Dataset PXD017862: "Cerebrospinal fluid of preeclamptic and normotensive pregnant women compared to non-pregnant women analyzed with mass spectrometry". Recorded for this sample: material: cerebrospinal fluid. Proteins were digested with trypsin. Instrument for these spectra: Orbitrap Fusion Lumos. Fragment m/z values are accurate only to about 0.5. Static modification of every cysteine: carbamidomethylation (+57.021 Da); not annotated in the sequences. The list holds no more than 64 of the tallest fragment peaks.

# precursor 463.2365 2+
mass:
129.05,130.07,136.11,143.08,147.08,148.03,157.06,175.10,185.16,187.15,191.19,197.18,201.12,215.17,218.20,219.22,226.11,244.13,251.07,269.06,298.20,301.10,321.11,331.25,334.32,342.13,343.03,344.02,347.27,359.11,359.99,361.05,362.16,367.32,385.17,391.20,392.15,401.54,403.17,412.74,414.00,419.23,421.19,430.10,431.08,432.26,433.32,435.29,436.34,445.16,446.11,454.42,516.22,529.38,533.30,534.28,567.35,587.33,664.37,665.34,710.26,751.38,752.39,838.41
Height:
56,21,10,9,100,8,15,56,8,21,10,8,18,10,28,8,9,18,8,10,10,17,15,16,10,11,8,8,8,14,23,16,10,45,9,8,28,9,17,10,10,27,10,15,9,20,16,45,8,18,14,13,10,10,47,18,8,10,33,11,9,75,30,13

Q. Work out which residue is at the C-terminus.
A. K = lysine.

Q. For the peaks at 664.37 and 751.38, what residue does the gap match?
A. gap=87.01; residue=serine (S); residue mass=87.03

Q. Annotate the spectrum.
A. y2 +AK 218.20; y3 +L 331.25; y4 +T 432.26; y5 +T 533.30; y6 +M 664.37; y7 +S 751.38; y8 +S 838.41; b2 +SS 175.10; y1-H2O 129.05; y2-NH3 201.12; y7-H2O^2 367.32; b2-H2O 157.06; b3-H2O 244.13; a6 567.35; y1 or a2 147.08; prec-H2O^2 454.42; y5 isotope 534.28; y6 isotope 665.34; y7 isotope 752.39

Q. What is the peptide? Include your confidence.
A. SSSMTTLAK
Estimated confidence: secure, 99%